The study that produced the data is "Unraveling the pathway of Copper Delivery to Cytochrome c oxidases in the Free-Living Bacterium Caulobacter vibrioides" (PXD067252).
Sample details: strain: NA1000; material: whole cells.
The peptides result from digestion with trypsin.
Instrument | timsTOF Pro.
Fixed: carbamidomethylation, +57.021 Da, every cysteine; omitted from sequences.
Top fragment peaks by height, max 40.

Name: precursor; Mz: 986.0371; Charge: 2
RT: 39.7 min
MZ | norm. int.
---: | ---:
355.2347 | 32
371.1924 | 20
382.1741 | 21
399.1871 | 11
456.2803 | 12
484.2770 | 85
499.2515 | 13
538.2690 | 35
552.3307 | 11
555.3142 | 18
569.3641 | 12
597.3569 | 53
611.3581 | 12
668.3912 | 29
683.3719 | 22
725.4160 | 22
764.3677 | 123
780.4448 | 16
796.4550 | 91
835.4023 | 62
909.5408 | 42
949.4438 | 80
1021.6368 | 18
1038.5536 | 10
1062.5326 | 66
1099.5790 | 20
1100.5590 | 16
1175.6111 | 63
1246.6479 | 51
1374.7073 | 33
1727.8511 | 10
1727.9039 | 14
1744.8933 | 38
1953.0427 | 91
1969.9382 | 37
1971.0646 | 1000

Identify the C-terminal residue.
Histidine (H).

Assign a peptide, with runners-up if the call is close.
LIQEIQAIINAPERPEH
Conf.: 99%

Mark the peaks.
prec+ 1971.0646
y6+ 764.3677
b7+ 796.4550
b4+ 484.2770
y8+ 949.4438
y9+ 1062.5326
y10+ 1175.6111
y7+ 835.4023
b5+ 597.3569
y11+ 1246.6479
b8+ 909.5408
y15+ 1744.8933
y4+ 538.2690
y12+ 1374.7073
b3+ 355.2347
b6+ 725.4160
y3+ 382.1741
int. IQE 371.1924
int. QEIQ 499.2515
a4+ 456.2803
a5+ 569.3641
y15-NH3+ 1727.8511

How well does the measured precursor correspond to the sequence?
Theoretical m/z = 986.0365, thus error = +0.6 ppm.

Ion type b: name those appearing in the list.
b3, b4, b5, b6, b7 and b8.